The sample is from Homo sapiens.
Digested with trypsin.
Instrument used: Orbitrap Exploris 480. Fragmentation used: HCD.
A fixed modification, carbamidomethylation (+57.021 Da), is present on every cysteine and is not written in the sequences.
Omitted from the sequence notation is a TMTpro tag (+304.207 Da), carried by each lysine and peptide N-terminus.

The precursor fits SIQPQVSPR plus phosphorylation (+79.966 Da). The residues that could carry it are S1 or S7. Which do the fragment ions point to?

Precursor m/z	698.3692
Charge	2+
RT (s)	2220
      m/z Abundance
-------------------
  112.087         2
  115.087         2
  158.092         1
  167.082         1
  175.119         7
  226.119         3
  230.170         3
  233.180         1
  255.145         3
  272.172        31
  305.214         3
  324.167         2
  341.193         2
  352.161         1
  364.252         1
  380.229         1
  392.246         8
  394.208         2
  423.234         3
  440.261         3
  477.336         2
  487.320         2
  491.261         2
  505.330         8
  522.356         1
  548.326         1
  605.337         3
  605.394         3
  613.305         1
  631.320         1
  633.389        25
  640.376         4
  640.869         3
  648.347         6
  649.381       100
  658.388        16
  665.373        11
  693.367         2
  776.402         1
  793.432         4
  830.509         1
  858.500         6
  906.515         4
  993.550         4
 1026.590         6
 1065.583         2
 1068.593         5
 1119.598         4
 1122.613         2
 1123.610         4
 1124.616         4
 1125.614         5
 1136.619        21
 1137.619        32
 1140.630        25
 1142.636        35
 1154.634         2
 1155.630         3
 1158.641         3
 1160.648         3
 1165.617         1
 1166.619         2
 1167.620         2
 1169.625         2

Modified at S7: SIQPQVS(+79.97)PR. b1 at 392.246, b2 at 505.330 and b3 at 633.389 will fit S7 but will not fit S1.

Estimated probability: 0.99
What each peak is: 649.381 precursor-H3PO4²⁺ | 272.172 y2 | 633.389 b3 | 665.373 y6-H3PO4 | 505.330 b2 | 392.246 b1 | 175.119 y1 | 858.500 b5 | 1026.590 b7-H3PO4 | 906.515 y8-H3PO4 | 793.432 y7-H3PO4 | 605.394 a3 | 305.214 whole tag | 255.145 y2-NH3 | 226.119 internal QP | 440.261 y4-H3PO4 | 341.193 y3-H3PO4 | 112.087 R-NH3 immonium | 487.320 b2-H2O | 477.336 a2 | 364.252 a1 | 830.509 a5 | 158.092 y1-NH3